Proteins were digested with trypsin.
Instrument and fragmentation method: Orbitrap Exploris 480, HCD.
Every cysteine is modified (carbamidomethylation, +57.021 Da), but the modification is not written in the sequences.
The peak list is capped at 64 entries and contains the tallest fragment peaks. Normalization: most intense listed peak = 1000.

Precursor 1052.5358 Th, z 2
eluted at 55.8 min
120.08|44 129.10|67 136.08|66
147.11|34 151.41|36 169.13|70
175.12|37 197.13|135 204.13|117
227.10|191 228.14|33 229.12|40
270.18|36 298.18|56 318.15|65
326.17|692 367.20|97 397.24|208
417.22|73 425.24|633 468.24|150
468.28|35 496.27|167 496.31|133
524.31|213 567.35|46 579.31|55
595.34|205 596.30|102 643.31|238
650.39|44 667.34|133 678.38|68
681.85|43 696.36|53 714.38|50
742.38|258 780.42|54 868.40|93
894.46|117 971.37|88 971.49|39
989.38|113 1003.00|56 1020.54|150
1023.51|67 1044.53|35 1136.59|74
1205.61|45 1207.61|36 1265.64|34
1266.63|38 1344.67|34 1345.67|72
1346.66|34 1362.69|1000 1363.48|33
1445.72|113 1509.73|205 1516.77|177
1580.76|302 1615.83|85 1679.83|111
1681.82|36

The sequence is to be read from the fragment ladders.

The precursor at m/z 1052.5358 with charge 2+ has a neutral mass of 2103.057 Da.

y series, C-terminal end first, starting from the mass of water plus a proton (19.018):
y1 147.11: +128.09 = K
y2 204.13: +57.02 = G
y3 367.20: +163.07 = Y
y4 468.24: +101.04 = T
y6 667.34: +199.10 = a gap, perhaps A + Q
y7 780.42: +113.08 = L/I
y8 894.46: +114.04 = N
y9 1023.51: +129.05 = E
y10 1136.59: +113.08 = L/I
y11 1265.64: +129.05 = E
y12 1362.69: +97.05 = P
y13 1509.73: +147.04 = M(+15.99)
y14 1580.76: +71.03 = A
y15 1679.83: +99.07 = V
Difference between MH+ and the last y ion: 424.23 = an open gap

Beginning at a proton (1.007), read the b ions from the N-terminus:
b2 197.13: +196.12 = a gap, perhaps P + V
b3 326.17: +129.04 = E
b4 425.24: +99.07 = V
b5 524.31: +99.07 = V
b6 595.34: +71.03 = A
b7 742.38: +147.04 = M(+15.99)

That gives <196.12>EVVAM(ox)PELENL<199.10>TYGK; these steps do not settle the rest. Any L could be I.

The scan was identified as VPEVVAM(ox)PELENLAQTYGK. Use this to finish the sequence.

VP weighs 196.121, for the gap of 196.12.
AQ weighs 199.096, for the gap of 199.10.
Its calculated mass is 2103.056 Da, and the precursor gives 2103.057.

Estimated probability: 99%
Explained peaks: 129.10 -> y1-H2O, 136.08 -> Imm-Y, 147.11 -> y1, 169.13 -> a2, 197.13 -> b2, 204.13 -> y2, 227.10 -> int PE, 228.14 -> int NL, 229.12 -> int EV, 270.18 -> int VVA, 298.18 -> a3, 318.15 -> int VAM(ox), 326.17 -> b3, 367.20 -> y3, 397.24 -> a4, 417.22 -> int VVAM(ox), 425.24 -> b4, 468.24 -> y4, 496.27 -> int PEVVA, 496.31 -> a5, 524.31 -> b5, 567.35 -> a6, 595.34 -> b6, 643.31 -> int PEVVAM(ox), 667.34 -> y6, 678.38 -> b7-CH4SO, 681.85 -> y12++, 696.36 -> int PELENL, 714.38 -> a7, 742.38 -> b7, 780.42 -> y7, 894.46 -> y8, 1003.00 -> y18++, 1020.54 -> prec-CH4SO++, 1023.51 -> y9, 1136.59 -> y10, 1265.64 -> y11, 1344.67 -> y12-H2O, 1362.69 -> y12, 1445.72 -> y13-CH4SO, 1509.73 -> y13, 1516.77 -> y14-CH4SO, 1580.76 -> y14, 1615.83 -> y15-CH4SO, 1679.83 -> y15